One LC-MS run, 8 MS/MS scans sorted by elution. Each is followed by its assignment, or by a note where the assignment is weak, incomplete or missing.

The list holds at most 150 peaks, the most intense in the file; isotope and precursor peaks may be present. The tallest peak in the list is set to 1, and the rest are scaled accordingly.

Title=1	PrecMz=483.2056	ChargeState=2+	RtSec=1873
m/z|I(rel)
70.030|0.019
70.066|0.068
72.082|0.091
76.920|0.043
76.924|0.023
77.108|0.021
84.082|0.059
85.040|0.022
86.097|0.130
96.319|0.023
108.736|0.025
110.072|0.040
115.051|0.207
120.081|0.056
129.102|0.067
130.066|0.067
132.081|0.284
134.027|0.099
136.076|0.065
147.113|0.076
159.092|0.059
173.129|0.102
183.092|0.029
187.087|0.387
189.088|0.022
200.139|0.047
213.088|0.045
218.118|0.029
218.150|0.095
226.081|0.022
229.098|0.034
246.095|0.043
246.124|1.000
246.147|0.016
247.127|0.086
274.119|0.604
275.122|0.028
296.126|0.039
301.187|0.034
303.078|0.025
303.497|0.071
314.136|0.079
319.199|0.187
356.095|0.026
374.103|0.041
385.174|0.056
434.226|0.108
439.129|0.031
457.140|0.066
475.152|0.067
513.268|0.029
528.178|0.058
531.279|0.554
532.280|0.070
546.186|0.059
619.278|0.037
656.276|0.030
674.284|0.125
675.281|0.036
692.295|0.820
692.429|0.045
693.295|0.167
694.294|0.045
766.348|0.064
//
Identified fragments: 70.066 Imm-P, 84.082 Imm-K-17, 129.102 y1-18, 147.113 y1, 159.092 Imm-W, 200.139 y2-18, 213.088 PD internal, 218.150 y2, 246.124 a2, 247.127 a2 isotope, 274.119 b2, 275.122 b2 isotope, 296.126 PDT-18 internal, 301.187 y3-18, 314.136 PDT internal, 319.199 y3, 374.103 C[+58.0055]PD internal, 385.174 PDTA internal, 434.226 y4, 475.152 C[+58.0055]PDT internal, 513.268 y5-18, 531.279 y5, 532.280 y5 isotope, 674.284 y6-18, 675.281 y6-18 isotope, 692.295 y6, 693.295 y6 isotope, 694.294 y6 2nd isotope
Possible sequences: {"SWC[+58.0055]PDTAK": "90%"}

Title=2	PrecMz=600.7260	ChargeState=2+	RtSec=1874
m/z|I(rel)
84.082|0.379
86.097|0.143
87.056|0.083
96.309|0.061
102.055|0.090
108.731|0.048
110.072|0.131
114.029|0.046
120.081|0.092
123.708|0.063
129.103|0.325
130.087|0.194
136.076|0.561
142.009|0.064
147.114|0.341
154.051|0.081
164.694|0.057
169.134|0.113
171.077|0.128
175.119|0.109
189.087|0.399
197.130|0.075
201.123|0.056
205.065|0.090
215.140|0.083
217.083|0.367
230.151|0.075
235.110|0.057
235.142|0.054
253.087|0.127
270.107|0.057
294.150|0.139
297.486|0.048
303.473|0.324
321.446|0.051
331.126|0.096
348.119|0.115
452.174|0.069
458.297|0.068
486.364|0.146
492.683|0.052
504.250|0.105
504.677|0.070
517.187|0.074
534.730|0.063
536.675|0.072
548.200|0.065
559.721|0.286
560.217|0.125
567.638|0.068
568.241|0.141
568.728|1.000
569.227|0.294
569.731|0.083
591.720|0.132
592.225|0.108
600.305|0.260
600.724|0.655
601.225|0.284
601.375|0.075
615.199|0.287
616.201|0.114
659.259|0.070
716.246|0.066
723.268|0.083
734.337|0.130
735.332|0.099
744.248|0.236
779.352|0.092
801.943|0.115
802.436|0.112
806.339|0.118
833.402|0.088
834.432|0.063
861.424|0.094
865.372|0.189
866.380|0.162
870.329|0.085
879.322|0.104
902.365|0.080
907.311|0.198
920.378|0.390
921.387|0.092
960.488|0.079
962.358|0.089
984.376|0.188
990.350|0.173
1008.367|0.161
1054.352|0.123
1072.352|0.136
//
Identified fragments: 84.082 Imm-K-17, 87.056 Imm-N, 102.055 Imm-E, 120.081 Imm-F, 129.103 y1-18, 130.087 y1-17, 136.076 Imm-Y, 147.114 y1, 189.087 a2, 217.083 b2, 230.151 y2-64, 294.150 y2, 331.126 b3, 548.200 y8-18^2, 568.241 y4-18, 568.728 prec-64^2, 569.227 prec-64^2 isotope, 569.731 prec-64^2 2nd isotope, 591.720 prec-18^2, 592.225 prec-18^2 isotope, 615.199 b5, 616.201 b5 isotope, 723.268 y5, 744.248 b6, 806.339 y6-64, 870.329 y6, 879.322 a7, 907.311 b7, 920.378 y7-64, 921.387 y7-64 isotope, 984.376 y7, 990.350 b8-64, 1054.352 b8
Possible sequences: {"SENFDEYM[Oxidation]K plus a sodium ion in place of a proton (+21.982 Da), site not determined": "90%"}

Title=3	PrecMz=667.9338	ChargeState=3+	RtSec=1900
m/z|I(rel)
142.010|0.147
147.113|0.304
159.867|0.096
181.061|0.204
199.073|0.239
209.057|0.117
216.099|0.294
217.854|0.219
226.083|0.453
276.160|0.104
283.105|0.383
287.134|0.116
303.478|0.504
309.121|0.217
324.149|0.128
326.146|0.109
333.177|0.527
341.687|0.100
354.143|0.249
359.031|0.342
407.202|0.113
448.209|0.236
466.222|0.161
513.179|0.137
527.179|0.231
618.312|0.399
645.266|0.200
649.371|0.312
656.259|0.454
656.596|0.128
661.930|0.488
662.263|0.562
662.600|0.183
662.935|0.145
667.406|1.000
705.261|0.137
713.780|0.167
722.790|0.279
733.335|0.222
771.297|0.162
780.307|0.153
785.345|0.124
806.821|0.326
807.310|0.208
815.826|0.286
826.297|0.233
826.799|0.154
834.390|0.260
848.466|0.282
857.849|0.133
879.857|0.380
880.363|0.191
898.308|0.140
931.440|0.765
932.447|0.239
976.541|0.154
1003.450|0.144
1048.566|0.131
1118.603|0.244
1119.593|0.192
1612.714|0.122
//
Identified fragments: 147.113 y1, 216.099 a2, 226.083 b2-18, 276.160 y2, 283.105 b3-18, 333.177 y3, 354.143 b4-18, 448.209 y4, 466.222 y9^2, 618.312 y6, 661.930 prec-18^3, 662.263 prec-18^3 isotope, 662.600 prec-18^3 2nd isotope, 662.935 prec-18^3 3rd isotope, 713.780 y14-18^2, 722.790 y14^2, 733.335 y7, 771.297 y15-18^2, 780.307 y15^2, 806.821 y16-18^2, 807.310 y16-17^2, 815.826 y16^2, 834.390 y8, 879.857 y18^2, 880.363 y18^2 isotope, 931.440 y9, 932.447 y9 isotope
Possible sequences: {"ENGAADSSATEPTDAVDGEK and a calcium ion in place of two protons (+37.947 Da), position not fixed by the fragments": "90%"}

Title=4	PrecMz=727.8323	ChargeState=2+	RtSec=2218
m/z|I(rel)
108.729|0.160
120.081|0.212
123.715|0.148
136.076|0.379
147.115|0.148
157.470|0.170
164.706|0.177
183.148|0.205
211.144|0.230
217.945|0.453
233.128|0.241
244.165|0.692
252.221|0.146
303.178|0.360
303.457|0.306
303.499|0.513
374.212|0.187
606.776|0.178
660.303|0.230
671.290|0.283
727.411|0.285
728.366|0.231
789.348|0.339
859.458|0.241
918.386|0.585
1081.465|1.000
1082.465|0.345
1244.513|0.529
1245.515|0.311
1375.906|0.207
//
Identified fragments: 136.076 Imm-Y, 183.148 a2, 211.144 b2, 303.178 y3, 374.212 b3, 660.303 y7, 671.290 y12^2, 789.348 y8, 918.386 y9, 1081.465 y10, 1082.465 y10 isotope, 1244.513 y11, 1245.515 y11 isotope
Possible sequences: {"LPYYEEANGN[Deamidated]GAR": "95%"}

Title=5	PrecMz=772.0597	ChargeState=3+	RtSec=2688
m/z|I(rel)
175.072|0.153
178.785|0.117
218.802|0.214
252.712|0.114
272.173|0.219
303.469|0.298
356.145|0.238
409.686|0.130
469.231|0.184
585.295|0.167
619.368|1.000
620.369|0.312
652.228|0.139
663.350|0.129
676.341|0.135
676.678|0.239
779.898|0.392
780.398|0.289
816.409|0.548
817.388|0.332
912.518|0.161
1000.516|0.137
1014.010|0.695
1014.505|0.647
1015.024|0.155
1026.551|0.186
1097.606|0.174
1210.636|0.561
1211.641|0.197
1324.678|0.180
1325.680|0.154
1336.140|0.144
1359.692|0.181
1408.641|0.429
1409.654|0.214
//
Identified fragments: 175.072 b2, 272.173 y2, 356.145 PEE internal, 469.231 IPEE internal, 619.368 y5, 620.369 y5 isotope, 676.341 y17^3, 676.678 y17^3 isotope, 779.898 y13^2, 780.398 y13^2 isotope, 1014.010 y17^2, 1014.505 y17^2 isotope, 1210.636 y10, 1211.641 y10 isotope, 1324.678 y11, 1325.680 y11 isotope
Possible sequences: {"SSIPEELPHNPLEHDPLHPR": "90%"}

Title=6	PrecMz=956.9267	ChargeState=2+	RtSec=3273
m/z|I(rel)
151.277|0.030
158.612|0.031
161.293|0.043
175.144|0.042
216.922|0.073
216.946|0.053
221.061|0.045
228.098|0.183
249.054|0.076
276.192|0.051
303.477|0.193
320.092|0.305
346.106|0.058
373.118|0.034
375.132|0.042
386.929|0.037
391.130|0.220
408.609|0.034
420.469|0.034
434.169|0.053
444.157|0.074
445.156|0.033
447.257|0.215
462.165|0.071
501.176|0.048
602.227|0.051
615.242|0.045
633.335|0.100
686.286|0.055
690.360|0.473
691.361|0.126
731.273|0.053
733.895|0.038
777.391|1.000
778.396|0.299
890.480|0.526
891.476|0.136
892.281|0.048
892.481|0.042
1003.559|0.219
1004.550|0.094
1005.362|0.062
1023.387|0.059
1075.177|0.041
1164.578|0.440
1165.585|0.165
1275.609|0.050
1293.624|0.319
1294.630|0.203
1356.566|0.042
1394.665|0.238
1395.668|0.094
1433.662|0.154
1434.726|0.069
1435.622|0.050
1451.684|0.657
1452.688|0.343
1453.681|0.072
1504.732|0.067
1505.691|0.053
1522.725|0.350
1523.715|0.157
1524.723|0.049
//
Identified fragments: no assignments
Possible sequences: none found

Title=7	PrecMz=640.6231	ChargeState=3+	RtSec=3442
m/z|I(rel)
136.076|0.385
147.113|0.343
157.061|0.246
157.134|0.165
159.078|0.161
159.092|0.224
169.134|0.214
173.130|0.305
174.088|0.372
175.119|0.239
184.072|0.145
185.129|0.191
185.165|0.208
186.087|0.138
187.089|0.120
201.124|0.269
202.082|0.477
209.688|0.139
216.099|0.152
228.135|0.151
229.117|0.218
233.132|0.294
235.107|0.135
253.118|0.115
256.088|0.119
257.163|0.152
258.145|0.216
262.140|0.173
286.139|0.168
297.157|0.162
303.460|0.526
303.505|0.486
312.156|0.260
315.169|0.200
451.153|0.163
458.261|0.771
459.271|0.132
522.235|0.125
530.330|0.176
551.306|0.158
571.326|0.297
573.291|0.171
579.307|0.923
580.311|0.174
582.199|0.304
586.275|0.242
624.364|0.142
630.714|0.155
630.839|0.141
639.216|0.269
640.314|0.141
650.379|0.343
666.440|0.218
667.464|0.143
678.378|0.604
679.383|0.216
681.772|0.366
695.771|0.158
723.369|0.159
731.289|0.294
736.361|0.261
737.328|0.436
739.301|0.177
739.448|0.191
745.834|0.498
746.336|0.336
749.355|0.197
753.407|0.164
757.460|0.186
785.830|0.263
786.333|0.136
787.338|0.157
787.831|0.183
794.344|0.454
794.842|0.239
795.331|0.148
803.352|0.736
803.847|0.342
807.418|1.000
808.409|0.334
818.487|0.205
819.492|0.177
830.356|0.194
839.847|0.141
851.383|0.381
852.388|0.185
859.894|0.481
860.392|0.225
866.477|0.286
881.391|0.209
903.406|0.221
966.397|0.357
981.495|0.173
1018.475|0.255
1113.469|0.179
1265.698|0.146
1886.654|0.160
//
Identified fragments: 147.113 y1, 174.088 a2, 184.072 b2-18, 202.082 b2, 257.163 y2-18, 258.145 y2-17, 286.139 IDG internal, 297.157 b3-18, 315.169 b3, 530.330 y5, 586.275 y10^2, 731.289 b7-18, 737.328 y13-17^2, 745.834 y13^2, 746.336 y13^2 isotope, 757.460 y7, 794.344 y14-18^2, 794.842 y14-18^2 isotope, 803.352 y14^2, 803.847 y14^2 isotope, 851.383 y15-17^2, 859.894 y15^2, 860.392 y15^2 isotope, 903.406 y16^2
Possible sequences: {"NSIDGFDNFDNIALAQK with a potassium ion in place of a proton (+37.956 Da); the site is not settled": "90%"}

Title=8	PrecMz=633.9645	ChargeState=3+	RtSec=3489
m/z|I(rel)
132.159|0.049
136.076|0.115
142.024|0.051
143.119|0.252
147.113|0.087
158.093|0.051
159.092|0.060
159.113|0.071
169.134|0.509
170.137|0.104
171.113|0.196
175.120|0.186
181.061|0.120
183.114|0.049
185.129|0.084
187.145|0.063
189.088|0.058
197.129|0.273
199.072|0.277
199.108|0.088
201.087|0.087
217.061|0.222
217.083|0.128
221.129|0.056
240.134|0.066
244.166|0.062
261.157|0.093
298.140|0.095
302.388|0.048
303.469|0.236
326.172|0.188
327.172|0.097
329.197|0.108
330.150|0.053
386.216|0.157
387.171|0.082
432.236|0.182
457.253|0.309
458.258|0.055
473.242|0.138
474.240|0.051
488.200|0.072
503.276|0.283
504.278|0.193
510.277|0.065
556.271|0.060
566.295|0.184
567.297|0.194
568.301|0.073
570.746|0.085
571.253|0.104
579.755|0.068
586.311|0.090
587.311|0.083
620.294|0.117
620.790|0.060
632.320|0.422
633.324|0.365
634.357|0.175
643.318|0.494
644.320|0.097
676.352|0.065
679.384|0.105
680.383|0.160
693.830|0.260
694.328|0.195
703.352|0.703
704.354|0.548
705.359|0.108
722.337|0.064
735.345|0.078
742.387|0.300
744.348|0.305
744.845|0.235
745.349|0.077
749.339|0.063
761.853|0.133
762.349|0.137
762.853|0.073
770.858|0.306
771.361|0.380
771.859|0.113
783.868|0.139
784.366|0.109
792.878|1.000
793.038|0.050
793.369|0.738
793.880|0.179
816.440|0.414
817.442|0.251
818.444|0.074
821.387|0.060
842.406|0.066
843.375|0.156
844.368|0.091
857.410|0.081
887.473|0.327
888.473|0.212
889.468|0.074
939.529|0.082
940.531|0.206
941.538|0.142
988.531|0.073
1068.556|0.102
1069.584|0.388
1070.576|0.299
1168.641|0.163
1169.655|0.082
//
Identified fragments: 158.093 y1-17, 175.120 y1, 189.088 a2, 199.072 b2-18, 217.083 b2, 298.140 b3-18, 329.197 y3, 386.216 y4, 457.253 y5, 458.258 y5 isotope, 620.294 y12^2, 620.790 y12^2 isotope, 643.318 y7, 644.320 y7 isotope, 693.830 y13^2, 694.328 y13^2 isotope, 735.345 y14-18^2, 742.387 y8, 744.348 y14^2, 744.845 y14^2 isotope, 745.349 y14^2 2nd isotope, 783.868 y15-18^2, 784.366 y15-18^2 isotope, 792.878 y15^2, 842.406 y16^2
Possible sequences: {"ESVPTFFNVDVGEAGPGR with a sodium ion in place of a proton (+21.982 Da) (unlocalised)": "90%"}

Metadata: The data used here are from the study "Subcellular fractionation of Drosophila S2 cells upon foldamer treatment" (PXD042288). The sample analysed here came from Drosophila melanogaster. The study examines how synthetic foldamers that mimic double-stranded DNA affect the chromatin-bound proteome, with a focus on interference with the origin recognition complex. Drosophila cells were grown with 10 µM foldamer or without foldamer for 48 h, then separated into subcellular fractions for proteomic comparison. Cells were separated with a subcellular protein fractionation kit with an adapted MNase step, then digested by iST with SP3. Peptides were run on nanoLC C18 with a 50-min gradient and DDA on a Q Exactive HF or Orbitrap Exploris 480. Experimental condition: material: cultured cells; medium: Schneider's Drosophila medium; time: 48 h. Enzyme used for proteolysis: trypsin. Measured on Q Exactive HF (HCD).